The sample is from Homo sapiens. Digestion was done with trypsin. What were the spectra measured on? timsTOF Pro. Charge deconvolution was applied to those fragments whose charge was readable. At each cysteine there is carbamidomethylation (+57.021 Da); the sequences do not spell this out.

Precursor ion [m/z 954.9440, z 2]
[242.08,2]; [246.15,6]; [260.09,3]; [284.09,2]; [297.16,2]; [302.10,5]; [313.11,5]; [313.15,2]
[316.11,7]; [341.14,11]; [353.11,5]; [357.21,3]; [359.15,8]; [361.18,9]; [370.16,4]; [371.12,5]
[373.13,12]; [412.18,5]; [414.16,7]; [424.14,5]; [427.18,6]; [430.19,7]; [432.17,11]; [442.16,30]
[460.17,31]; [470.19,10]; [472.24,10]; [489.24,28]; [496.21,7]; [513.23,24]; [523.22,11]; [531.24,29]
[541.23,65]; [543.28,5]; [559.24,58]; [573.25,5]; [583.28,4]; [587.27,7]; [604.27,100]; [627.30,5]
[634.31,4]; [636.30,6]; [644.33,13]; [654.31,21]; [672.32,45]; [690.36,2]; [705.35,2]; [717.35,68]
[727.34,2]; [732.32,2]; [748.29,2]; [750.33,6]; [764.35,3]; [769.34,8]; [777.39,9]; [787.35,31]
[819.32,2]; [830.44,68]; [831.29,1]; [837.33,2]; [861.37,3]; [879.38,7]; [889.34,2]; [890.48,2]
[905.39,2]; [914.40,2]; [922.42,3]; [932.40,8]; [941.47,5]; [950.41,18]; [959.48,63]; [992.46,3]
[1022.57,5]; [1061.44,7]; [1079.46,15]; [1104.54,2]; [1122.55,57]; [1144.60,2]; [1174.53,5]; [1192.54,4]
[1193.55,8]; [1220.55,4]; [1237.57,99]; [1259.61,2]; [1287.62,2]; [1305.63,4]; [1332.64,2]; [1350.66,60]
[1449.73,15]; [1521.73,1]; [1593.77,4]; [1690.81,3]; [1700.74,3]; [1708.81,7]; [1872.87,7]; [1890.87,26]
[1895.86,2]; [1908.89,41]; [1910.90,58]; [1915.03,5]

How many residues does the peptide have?
17 amino acid residues.

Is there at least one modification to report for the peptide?
No, none to report.

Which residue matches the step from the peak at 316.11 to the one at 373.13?
Gap: 57.02 | Match: glycine (G) | Residue mass: 57.02

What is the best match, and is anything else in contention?
AEDGSVIDYELIDQDAR
Probability correct: 99%

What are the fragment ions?
y2 = 246.15, b3 = 316.11, DGSV internal = 359.15, y3 = 361.18, b4 = 373.13, a5 = 432.17, b5-H2O = 442.16, b5 = 460.17, y4 = 489.24, a6 = 531.24, b6-H2O = 541.23, b6 = 559.24, y5 = 604.27, a7 = 644.33, b7-H2O = 654.31, b7 = 672.32, y6 = 717.35, b8-H2O = 769.34, b8 = 787.35, y7 = 830.44, a9 = 922.42, b9-H2O = 932.40, y8-H2O = 941.47, b9 = 950.41, y8 = 959.48, b10-H2O = 1061.44, b10 = 1079.46, y9-H2O = 1104.54, y9 = 1122.55, b11-H2O = 1174.53, b11 = 1192.54, y10-NH3 = 1220.55, y10 = 1237.57, b12-H2O = 1287.62, b12 = 1305.63, y11-H2O = 1332.64, y11 = 1350.66, y12 = 1449.73, y14 = 1593.77, y15-H2O = 1690.81, y15 = 1708.81, precursor = 1908.89

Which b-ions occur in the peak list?
b3, b4, b5, b6, b7, b8, b9, b10, b11 and b12.

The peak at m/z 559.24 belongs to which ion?
The signal at m/z 559.24 corresponds to b6, namely the first 6 residues (AEDGSV), charge 1+.

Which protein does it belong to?
Annexin A2 (ANXA2, P07355), residues 180 to 196.